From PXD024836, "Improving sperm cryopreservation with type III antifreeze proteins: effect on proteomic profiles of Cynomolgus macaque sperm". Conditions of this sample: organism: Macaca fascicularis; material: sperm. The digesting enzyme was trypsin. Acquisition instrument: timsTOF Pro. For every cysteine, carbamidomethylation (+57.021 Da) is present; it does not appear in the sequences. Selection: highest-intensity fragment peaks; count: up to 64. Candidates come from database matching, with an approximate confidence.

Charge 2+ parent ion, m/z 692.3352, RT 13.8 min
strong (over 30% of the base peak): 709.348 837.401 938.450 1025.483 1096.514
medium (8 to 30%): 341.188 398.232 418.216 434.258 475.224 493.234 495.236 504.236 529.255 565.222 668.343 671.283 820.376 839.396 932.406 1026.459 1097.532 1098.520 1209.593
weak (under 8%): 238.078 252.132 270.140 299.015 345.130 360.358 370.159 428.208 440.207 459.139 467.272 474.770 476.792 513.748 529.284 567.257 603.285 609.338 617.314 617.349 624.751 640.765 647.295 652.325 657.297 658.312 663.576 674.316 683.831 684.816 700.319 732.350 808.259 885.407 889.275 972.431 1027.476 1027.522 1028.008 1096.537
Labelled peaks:
* 434.258 = y4
* 652.325 = y6
* 709.348 = y7
* 837.401 = y8
* 938.450 = y9
* 1025.483 = y10
* 1096.537 = y11
* 1209.593 = y12
* 732.350 = b8
* 820.376 = y8-NH3
* 504.236 = y10-H2O²⁺
* 270.140 = b3-H2O
* 428.208 = b5-H2O
* 529.255 = b6-H2O
* 932.406 = b10-H2O
* 683.831 = precursor-NH3²⁺
Hits:
1. SSIASTQGSMSSIK, 99%
Modifications: none
Elemental formula: C55H98N16O23S
Calculated monoisotopic mass: 1382.6711 Da
Mass error: -11.0 ppm
Intensity explained: 46%
Backbone bonds with an ion: 8 of 13
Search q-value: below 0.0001
Measured neutral mass: 1382.656 Da
Stretches of unproven order: S9-M10, S11-K14